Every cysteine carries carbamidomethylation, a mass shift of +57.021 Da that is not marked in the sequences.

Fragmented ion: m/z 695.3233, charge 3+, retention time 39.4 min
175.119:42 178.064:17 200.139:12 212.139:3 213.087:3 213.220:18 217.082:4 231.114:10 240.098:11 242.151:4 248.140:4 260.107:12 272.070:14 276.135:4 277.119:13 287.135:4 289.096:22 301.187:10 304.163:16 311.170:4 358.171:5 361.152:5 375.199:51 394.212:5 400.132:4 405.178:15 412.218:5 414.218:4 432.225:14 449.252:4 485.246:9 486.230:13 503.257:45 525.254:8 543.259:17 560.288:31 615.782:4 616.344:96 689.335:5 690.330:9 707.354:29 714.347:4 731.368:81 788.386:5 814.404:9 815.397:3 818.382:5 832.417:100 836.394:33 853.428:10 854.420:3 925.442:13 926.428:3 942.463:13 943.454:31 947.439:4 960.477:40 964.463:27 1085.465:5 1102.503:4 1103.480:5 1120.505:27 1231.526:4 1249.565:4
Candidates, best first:
1. KATMQFEQCQTDLQAER 0.99
Formula: C85H138N26O31S2
Calculated monoisotopic mass: 2082.9463 Da
Share of listed intensity explained: 84%
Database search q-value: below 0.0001
Order not fixed by the main ion series: K1-A2
Explained peaks: y1 175.119; b2 200.139; int(TD) 217.082; int(LQ) 242.151; int(QF-CO) 248.140; int(MQ) 260.107; int(QF) 276.135; int(FE) 277.119; y2-NH3 287.135; int(QC) 289.096; b3 301.187; y2 304.163; y3-NH3 358.171; int(TMQ) 361.152; y3 375.199; int(QFE) 405.178; b4-H2O 414.218; b4 432.225; y4-H2O 485.246; y4-NH3 486.230; y4 503.257; b5-NH3 543.259; b5 560.288; y10-H2O(2+) 615.782; y5 616.344; b6-NH3 690.330; b6 707.354; y6-NH3 714.347; y6 731.368; y7-H2O 814.404; y7-NH3 815.397; b7-H2O 818.382; y7 832.417; b7 836.394; y8-H2O 942.463; y8-NH3 943.454; y8 960.477; b8 964.463; y9-H2O 1102.503; y9-NH3 1103.480; y9 1120.505

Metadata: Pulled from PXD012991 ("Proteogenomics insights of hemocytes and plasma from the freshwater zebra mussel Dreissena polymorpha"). Derived from Dreissena polymorpha. The proteins underwent trypsin digestion. Note that the instrument was Q Exactive.